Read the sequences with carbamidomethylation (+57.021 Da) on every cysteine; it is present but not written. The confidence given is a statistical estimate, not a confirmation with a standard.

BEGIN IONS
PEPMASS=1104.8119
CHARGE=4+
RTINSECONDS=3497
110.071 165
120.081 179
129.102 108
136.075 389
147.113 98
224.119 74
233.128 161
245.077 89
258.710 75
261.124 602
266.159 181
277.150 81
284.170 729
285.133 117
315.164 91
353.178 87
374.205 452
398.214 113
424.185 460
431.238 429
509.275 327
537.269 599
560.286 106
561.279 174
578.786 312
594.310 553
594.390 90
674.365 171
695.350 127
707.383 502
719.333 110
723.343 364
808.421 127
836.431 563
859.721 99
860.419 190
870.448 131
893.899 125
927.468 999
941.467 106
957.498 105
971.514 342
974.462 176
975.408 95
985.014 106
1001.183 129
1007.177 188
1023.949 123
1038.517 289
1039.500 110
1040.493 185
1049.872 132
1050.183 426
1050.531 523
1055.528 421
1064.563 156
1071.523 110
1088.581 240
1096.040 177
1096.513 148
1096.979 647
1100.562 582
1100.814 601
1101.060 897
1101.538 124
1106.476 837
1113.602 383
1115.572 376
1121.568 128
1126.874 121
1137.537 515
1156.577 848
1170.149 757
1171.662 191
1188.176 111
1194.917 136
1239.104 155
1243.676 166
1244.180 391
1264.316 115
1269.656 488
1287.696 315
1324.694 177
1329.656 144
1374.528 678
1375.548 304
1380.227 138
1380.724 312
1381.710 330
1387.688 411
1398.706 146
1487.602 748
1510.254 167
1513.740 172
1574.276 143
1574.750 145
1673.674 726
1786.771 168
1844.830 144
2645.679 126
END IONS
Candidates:
#1 ASVGMYLISKYIRKNTDSVVIFSGEGSDELTQGYIYFHK (90%)
Modified residues: none | Chemical formula: C201H307N49O61S | Mass error: +0.8 ppm | Intensity explained: 42% | Backbone bonds with an ion: 17 of 38 | Protein: Asparagine synthetase [glutamine-hydrolyzing] (ASNS, P08243) | Observed mass: 4415.218 Da | Order not fixed by the main ion series: A1-G4, M5-V20, S23-E25, G26-S27
Explained peaks:
  110.071 imm H
  120.081 imm F
  129.102 y1-H2O
  136.075 imm Y
  147.113 y1
  266.159 y2-H2O
  284.170 y2
  315.164 b4
  431.238 y3
  561.279 int(IYFH)
  578.786 y9++
  594.310 y4
  707.383 y5
  870.448 y6
  927.468 y7
  1038.517 y8-NH3
  1049.872 b29+++
  1055.528 y8
  1096.040 y19++
  1100.562 p-NH3++++
  1100.814 p-NH3++++ isotope
  1101.060 p-NH3++++ 2nd isotope
  1113.602 b20++
  1156.577 y9
  1170.149 b21++
  1243.676 b22++
  1244.180 b22++ isotope
  1269.656 y10
  1380.227 b25++
  1380.724 b25++ isotope
  1398.706 y11
  1513.740 y12
  1574.276 b29++

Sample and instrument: Species: Homo sapiens. Digestion was done with trypsin. Dissociation method: HCD.